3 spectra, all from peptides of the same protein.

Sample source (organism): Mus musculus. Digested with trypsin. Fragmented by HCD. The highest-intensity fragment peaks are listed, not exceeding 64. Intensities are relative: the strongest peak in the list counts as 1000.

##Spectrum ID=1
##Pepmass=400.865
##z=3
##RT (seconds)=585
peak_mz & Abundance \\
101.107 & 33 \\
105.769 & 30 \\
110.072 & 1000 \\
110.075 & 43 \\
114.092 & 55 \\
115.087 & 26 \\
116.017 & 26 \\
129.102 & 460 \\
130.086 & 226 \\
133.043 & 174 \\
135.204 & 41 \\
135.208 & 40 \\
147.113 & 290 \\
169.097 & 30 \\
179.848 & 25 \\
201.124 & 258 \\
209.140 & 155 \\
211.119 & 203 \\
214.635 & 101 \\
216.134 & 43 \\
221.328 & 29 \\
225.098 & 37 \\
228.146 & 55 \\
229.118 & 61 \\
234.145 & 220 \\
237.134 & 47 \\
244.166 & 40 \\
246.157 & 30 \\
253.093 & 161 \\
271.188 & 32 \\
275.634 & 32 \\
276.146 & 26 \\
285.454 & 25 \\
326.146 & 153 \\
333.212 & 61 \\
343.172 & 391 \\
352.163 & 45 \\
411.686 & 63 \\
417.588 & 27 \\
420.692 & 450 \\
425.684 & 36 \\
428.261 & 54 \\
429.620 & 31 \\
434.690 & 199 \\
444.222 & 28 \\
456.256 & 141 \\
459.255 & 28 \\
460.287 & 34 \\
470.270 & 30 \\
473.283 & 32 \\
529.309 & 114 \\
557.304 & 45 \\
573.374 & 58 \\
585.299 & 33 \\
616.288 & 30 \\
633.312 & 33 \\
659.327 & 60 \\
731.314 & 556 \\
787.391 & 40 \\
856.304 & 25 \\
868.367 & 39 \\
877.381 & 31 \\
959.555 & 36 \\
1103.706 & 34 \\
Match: ARDLC(cam)DHVSK (near certain)
Ions assigned:
110.072: H immonium
731.314: b6
129.102: y1-H2O
343.172: b3
147.113: y1
201.124: internal-DL-CO
130.086: y1-NH3
234.145: y2
211.119: b2-NH3
434.690: b7++
133.043: C(cam) immonium
253.093: internal-DH
209.140: internal-HV-CO
326.146: b3-NH3
456.256: b4
333.212: y3
229.118: internal-DL
228.146: b2
428.261: a4
237.134: internal-HV
352.163: internal-DHV
216.134: y2-H2O
868.367: b7
225.098: internal-DH-CO
425.684: b7-H2O++
101.107: K immonium
585.299: y5
616.288: b5
470.270: y4

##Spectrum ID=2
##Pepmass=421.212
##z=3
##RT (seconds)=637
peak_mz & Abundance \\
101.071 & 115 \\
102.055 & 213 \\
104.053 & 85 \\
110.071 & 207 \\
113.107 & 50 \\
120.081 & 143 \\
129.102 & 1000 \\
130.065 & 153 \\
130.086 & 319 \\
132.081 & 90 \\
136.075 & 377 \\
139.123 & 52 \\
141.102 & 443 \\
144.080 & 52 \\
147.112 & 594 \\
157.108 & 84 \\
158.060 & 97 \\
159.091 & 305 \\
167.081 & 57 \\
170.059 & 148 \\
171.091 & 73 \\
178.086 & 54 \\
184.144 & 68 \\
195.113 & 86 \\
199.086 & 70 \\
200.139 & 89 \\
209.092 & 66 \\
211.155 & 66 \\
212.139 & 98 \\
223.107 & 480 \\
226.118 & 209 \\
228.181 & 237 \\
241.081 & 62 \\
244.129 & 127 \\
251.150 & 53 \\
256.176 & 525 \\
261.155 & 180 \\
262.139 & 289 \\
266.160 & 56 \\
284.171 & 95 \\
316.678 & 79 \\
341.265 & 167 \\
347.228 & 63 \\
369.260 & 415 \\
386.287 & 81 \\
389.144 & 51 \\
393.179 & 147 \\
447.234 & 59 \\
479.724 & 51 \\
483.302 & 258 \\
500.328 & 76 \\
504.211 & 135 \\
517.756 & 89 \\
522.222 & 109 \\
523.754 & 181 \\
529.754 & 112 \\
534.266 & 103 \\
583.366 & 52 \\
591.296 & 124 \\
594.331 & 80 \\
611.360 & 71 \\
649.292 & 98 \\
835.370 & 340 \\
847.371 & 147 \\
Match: RVLNQEEMDK (near certain)
Ions assigned:
129.102: y1-H2O
147.112: y1
256.176: b2
369.260: b3
130.086: y1-NH3
262.139: y2
483.302: b4
228.181: a2
102.055: E immonium
341.265: a3
393.179: y3
120.081: b2-NH3++
504.211: y4-H2O
244.129: y2-H2O
101.071: Q immonium
522.222: y4
104.053: M immonium
594.331: b5-NH3
611.360: b5
583.366: a5

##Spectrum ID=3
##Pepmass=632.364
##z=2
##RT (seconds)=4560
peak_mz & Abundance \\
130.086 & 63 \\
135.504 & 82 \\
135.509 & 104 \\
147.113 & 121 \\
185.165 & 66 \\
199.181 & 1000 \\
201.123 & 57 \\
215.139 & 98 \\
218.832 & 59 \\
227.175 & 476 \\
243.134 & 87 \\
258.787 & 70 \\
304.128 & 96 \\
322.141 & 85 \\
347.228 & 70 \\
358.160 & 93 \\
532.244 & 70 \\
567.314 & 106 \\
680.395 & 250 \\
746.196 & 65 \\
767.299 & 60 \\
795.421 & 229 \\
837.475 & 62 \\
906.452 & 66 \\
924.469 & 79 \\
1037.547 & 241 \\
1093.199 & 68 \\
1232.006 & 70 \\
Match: LLLEDLGYTVK (near certain)
Ions assigned:
199.181: a2
227.175: b2
680.395: y6
1037.547: y9
795.421: y7
147.113: y1
567.314: y5
215.139: internal-LE-CO
304.128: internal-GYT-H2O
358.160: internal-LED
243.134: internal-LE
322.141: internal-GYT
924.469: y8
347.228: y3
906.452: y8-H2O
130.086: y1-NH3
201.123: internal-TV

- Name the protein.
  Caspase-1 (Casp1, P29452).

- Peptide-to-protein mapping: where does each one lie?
  RVLNQEEMDK (33-42), ARDLCDHVSK (54-63), LLLEDLGYTVK (190-200).

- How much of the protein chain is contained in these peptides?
  That is 31 of 402 residues, so 8%.